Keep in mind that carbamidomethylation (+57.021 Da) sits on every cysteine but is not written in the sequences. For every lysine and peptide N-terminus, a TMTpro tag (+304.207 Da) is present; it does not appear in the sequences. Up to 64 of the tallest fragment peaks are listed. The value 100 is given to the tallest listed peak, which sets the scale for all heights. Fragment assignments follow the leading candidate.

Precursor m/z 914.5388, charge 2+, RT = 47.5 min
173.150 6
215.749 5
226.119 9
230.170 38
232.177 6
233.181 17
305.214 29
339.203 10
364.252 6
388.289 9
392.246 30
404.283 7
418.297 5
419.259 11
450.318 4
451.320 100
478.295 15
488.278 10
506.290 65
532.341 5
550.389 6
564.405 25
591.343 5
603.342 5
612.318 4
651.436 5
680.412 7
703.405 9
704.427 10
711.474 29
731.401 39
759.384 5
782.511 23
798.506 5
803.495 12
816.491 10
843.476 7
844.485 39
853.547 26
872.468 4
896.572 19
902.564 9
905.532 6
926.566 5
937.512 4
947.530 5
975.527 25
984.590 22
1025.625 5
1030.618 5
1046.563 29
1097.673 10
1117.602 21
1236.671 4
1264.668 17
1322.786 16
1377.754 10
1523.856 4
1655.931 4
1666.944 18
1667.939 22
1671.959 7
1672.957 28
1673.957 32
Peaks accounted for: {"226.119": "internal PQ", "305.214": "whole tag", "339.203": "internal PQL", "364.252": "a1", "392.246": "b1", "451.320": "y1", "478.295": "a2", "488.278": "b2-H2O", "506.290": "b2", "564.405": "y2", "603.342": "b3", "612.318": "internal PQLMAA", "703.405": "a4", "711.474": "y3", "731.401": "b4", "782.511": "y4", "816.491": "a5", "844.485": "b5", "853.547": "y5", "905.532": "p-H2O++", "947.530": "a6", "975.527": "b6", "984.590": "y6", "1046.563": "b7", "1097.673": "y7", "1117.602": "b8", "1236.671": "a9", "1264.668": "b9", "1322.786": "y9", "1377.754": "b10"}
Call: SNPQLMAAFIK
ID confidence: 0.99
PTMs: only the fixed ones
Chemical formula: C71[13C]14H140N16[15N]4O21S
Monoisotopic mass: 1827.0574 Da
Precursor error: +3.1 ppm
Matched intensity: 65%
Backbone bonds with an ion: 10 of 10
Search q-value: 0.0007
From protein: CREB-binding protein (CREBBP, Q92793)
Position in protein: 2092-2102
Protein's organism: Homo sapiens
Residues whose order the peaks leave open: none

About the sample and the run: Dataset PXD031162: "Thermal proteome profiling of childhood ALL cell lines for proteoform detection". Sample from Homo sapiens. Experimental condition: material: cells; health: childhood B cell precursor acute lymphoblastic leukemia; extract: soluble protein after heat treatment; fraction: 56. Enzyme: trypsin. MS instrument: Q Exactive HF | fragmentation: HCD.